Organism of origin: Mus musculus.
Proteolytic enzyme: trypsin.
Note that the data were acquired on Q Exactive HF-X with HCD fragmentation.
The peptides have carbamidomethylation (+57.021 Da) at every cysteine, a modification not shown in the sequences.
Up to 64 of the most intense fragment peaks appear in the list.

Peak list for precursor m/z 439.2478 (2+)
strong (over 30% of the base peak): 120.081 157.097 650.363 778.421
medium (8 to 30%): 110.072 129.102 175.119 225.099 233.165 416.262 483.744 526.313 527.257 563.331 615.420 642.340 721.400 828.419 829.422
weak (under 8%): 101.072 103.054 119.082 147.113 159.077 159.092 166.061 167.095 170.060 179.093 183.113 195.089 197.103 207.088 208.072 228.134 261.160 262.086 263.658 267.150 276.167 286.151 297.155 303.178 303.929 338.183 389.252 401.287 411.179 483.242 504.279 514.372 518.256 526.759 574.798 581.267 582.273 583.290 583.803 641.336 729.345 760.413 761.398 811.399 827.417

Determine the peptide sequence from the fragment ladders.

The precursor m/z of 439.2478 at charge 2+ translates to a neutral mass of 876.481 Da.

y series, read from the C-terminus, beginning at water plus a proton (19.018):
y1 175.119: +156.101 = R
y2 303.178: +128.059 = Q
y3 416.262: +113.084 = L/I
y4 563.331: +147.069 = F
y5 650.363: +87.032 = S
y6 721.400: +71.037 = A
y7 778.421: +57.021 = G
Taking the last y ion from MH+ leaves 99.07 = V

For the b series, read from the N-terminus and start from a proton (1.007):
b? 157.097: +156.090 = maybe R, or G + V; order not shown
b? 228.134: +71.037 = A

With a calculated mass of 876.482 Da, VGASFLQR is the matched peptide. Telling L from I takes more than these masses.

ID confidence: 0.99
Explained peaks: immonium Q 101.072, immonium F 120.081, a2 129.102, b2 157.097, int(AS) 159.077, y1 175.119, b3 228.134, y2-NH3 286.151, b4-H2O 297.155, y2 303.178, y3 416.262, y4 563.331, y5 650.363, y6 721.400, y7-H2O 760.413, y7-NH3 761.398, y7 778.421
Probably mixed in: FLSHWDHITR (3+, m/z 437.89): b2 261.160, y2 276.167, y3 389.252, y4 526.313, y5 641.336, y6 827.417